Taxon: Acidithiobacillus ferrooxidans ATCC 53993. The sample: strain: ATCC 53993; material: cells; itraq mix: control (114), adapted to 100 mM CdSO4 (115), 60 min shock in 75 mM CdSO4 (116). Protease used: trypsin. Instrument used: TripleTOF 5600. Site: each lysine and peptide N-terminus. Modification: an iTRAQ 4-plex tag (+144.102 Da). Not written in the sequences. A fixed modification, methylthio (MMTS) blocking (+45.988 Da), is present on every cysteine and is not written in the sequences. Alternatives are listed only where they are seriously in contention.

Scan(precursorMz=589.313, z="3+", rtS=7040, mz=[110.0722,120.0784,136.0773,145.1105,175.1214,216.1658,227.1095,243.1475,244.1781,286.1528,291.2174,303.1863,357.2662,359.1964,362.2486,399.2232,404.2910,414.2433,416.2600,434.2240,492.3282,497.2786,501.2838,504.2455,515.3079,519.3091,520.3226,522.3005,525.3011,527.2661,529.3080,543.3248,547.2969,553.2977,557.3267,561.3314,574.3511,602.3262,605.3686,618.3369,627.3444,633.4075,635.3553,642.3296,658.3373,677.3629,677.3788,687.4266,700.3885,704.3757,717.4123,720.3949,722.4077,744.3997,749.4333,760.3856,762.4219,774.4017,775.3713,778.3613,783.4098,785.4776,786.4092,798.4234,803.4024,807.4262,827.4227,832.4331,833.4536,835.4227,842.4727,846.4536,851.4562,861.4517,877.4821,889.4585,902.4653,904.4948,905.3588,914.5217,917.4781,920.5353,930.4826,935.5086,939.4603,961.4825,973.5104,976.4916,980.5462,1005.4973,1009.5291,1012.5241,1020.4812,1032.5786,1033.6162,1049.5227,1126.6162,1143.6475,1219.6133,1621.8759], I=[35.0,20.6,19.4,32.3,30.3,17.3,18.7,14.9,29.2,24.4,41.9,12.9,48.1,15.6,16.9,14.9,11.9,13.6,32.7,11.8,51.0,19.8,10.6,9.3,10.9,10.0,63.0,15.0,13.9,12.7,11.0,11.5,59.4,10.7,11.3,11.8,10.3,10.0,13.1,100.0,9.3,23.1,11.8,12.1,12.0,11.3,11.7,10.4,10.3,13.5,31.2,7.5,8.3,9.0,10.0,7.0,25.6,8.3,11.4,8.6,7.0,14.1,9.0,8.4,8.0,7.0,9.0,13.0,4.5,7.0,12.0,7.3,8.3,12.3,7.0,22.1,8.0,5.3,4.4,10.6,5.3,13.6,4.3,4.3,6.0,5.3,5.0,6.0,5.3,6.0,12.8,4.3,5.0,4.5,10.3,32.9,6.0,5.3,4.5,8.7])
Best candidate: VLYLEDGDVAMLQR
Chance of being right: 99%
Formula: C75[13C]3H128N19[15N]O24S
Calculated monoisotopic mass: 1764.9202 Da
Intensity explained: 42%
Cleavages seen: 11 of 13
Protein match: Glutamine--fructose-6-phosphate aminotransferase [isomerizing] (glmS, B7JB81)
Position in protein: 205-218
Organism: Acidithiobacillus ferrooxidans
Precursor neutral mass: 1764.917 Da
Residues whose order the peaks leave open: E5-D6, L12-Q13
Interpreted peaks:
y1 +R 175.1214
y3 +LQ 416.2600
y4 +M 547.2969
y5 +A 618.3369
y6 +V 717.4123
y7 +D 832.4331
y8 +G 889.4585
b1 +V 244.1781
b2 +L 357.2662
b3 +Y 520.3226
b4 +L 633.4075
b6 +ED 877.4821
b8 +GD 1049.5227
b10 +VA 1219.6133
y2-17 286.1528
y6-17 700.3885
a3 492.3282
Imm-Y 136.0773
whole tag 145.1105